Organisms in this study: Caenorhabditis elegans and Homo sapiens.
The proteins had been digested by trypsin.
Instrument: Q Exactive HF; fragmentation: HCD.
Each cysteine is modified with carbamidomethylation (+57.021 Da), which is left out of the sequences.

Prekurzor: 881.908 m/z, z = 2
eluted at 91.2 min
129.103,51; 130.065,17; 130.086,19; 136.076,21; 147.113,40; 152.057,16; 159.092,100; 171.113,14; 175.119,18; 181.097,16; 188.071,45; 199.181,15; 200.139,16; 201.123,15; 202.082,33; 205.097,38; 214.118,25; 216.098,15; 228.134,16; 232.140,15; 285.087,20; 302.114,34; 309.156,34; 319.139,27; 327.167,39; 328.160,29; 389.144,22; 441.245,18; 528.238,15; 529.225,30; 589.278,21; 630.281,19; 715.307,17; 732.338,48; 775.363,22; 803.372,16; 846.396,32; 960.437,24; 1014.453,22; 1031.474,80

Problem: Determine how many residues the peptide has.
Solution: A total of 15 residues.

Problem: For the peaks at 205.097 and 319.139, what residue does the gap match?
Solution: The two peaks differ by 114.042; this matches asparagine (N), residue mass 114.043.

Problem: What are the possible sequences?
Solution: KTTEEWANAPTQSNW
Confidence: 0.99

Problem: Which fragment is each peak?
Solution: W immonium = 159.092, int(SN) = 202.082, y1 = 205.097, int(QS) = 216.098, y2-NH3 = 302.114, int(PTQ-H2O) = 309.156, y2 = 319.139, int(PTQ) = 327.167, y3-NH3 = 389.144, int(PTQSN) = 528.238, b5 = 589.278, y6-NH3 = 715.307, y6 = 732.338, b6 = 775.363, y7 = 803.372, b7 = 846.396, b8 = 960.437, b9-NH3 = 1014.453, b9 = 1031.474

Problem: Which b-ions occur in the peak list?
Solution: b5, b6, b7, b8 and b9.

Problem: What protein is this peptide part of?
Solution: Small ribosomal subunit protein uS2 (rps-0, P46769, Caenorhabditis elegans), residues 262 to 276.

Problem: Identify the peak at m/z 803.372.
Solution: m/z 803.372 represents y7, namely the last 7 residues (APTQSNW), charge 1+.

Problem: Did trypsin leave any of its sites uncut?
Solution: 1 found, after K1.